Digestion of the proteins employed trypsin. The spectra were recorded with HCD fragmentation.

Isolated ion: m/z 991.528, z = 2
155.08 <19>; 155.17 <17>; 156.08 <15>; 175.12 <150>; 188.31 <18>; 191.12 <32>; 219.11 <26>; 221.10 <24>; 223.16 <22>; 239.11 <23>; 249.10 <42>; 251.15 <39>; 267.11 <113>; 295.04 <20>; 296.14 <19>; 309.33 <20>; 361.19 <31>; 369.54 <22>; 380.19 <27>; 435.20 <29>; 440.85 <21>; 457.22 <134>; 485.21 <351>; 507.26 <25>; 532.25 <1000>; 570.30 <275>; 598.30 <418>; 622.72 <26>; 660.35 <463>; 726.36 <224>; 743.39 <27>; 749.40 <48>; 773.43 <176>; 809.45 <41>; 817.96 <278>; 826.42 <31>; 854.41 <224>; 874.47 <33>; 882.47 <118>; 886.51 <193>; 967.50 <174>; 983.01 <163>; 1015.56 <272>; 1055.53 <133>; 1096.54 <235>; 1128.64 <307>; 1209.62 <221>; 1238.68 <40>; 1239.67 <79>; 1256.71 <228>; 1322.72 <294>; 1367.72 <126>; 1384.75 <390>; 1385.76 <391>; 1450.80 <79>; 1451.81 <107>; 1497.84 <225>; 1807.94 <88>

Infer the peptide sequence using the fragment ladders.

Precursor at m/z 991.528 and 2+, hence neutral mass 1981.041 Da.

Reading the y ions from the C-terminus, with water plus a proton (19.018) as the start:
y1 175.12: +156.10 = R
y3 435.20: +260.08 = perhaps E + M (order unknown)
y4 532.25: +97.05 = P
y5 660.35: +128.10 = K
y6 773.43: +113.08 = L/I
y7 886.51: +113.08 = L/I
y8 1015.56: +129.05 = E
y9 1128.64: +113.08 = L/I
y10 1256.71: +128.07 = Q
y11 1384.75: +128.04 = Q
y12 1497.84: +113.09 = L/I
Last y -> MH+ (whole peptide): 484.21 = a gap, left open

Here is the b series, read from the N-terminus and starting from a proton (1.007):
b2 219.11: +218.10 = perhaps A + F (order unknown)
b4 485.21: +266.10 = perhaps E + H (order unknown)
b5 598.30: +113.09 = L/I
b6 726.36: +128.06 = Q
b7 854.41: +128.05 = Q
b8 967.50: +113.09 = L/I
b9 1096.54: +129.04 = E
b10 1209.62: +113.08 = L/I
b11 1322.72: +113.10 = L/I
b12 1450.80: +128.08 = K
b? 1807.94: +357.14 = a gap, left open
What is left from the last b ion to MH+ less water: 156.10 = R

The steps fix {218.10}{266.10}LQQLELLKP{260.08}R, where a mass stands for residues that they leave open. I and L are not distinguished.

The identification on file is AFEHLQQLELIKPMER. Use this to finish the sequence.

218.10 = AF (calculated 218.106)
266.10 = EH (calculated 266.102)
260.08 = ME (calculated 260.083)
Peptide mass: 1981.046 Da (calculated).

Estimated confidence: confident, 99%
What each peak is: 175.12 is y1, 435.20 is y3, 532.25 is y4, 660.35 is y5, 773.43 is y6, 886.51 is y7, 1015.56 is y8, 1128.64 is y9, 1256.71 is y10, 1384.75 is y11, 1497.84 is y12, 817.96 is y13++, 882.47 is y14++, 219.11 is b2, 485.21 is b4, 598.30 is b5, 726.36 is b6, 854.41 is b7, 967.50 is b8, 1096.54 is b9, 1209.62 is b10, 1322.72 is b11, 1450.80 is b12, 1807.94 is b15, 1238.68 is y10-H2O, 1239.67 is y10-NH3, 1367.72 is y11-NH3, 809.45 is y13-NH3++, 191.12 is a2, 457.22 is a4, 570.30 is a5, 826.42 is a7, 983.01 is precursor-NH3++, 223.16 is int. HL-CO, 239.11 is int. EH-CO, 249.10 is int. EH-H2O, 251.15 is int. HL, 267.11 is int. EH, 380.19 is int. EHL, 507.26 is int. HLQQ, 1385.76 is y11 isotope, 1451.81 is b12 isotope